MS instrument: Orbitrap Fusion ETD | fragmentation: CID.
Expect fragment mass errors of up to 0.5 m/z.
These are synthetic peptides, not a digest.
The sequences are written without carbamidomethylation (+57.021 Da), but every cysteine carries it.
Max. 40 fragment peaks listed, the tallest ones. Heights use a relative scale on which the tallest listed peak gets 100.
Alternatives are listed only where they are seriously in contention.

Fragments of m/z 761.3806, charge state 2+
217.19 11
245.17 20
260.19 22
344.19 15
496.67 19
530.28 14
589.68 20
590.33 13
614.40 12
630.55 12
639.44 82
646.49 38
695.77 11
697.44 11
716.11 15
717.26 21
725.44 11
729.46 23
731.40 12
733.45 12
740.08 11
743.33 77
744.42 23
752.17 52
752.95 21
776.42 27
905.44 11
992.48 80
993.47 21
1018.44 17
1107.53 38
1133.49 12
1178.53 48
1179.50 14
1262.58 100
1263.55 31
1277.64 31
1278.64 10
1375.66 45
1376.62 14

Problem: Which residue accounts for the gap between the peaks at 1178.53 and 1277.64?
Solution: Peak-to-peak difference 99.11; matches valine (V), residue mass 99.07.

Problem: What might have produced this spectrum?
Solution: MIVADSECRAELK
Conf.: 99%

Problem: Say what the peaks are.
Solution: 1262.58 b(11), 639.44 y(11)^2, 992.48 y(8), 752.17 precursor-H2O^2, 1178.53 y(10), 1375.66 b(12), 1107.53 y(9), 1263.55 b(11)+i, 1277.64 y(11), 776.42 y(6), 260.19 y(2), 993.47 y(8)+i, 245.17 b(2), 589.68 y(10)^2, 496.67 y(8)^2, 344.19 b(3), 530.28 b(5), 1179.50 y(10)+i, 1376.62 b(12)+i, 630.55 y(11)-H2O^2, 1133.49 b(10), 217.19 a(2), 905.44 y(7), 695.77 y(12)^2, 1278.64 y(11)+i

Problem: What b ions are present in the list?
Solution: b2, b3, b5, b10, b11 and b12.

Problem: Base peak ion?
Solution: The signal at m/z 1262.58 corresponds to b(11), namely the first 11 residues (MIVADSECRAE), charge 1+.

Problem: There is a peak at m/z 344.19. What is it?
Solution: Identity of m/z 344.19: b(3) - the first 3 residues (MIV), charge 1+.

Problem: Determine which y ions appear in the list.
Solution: y2, y6, y7, y8, y9, y10, y11 and y12.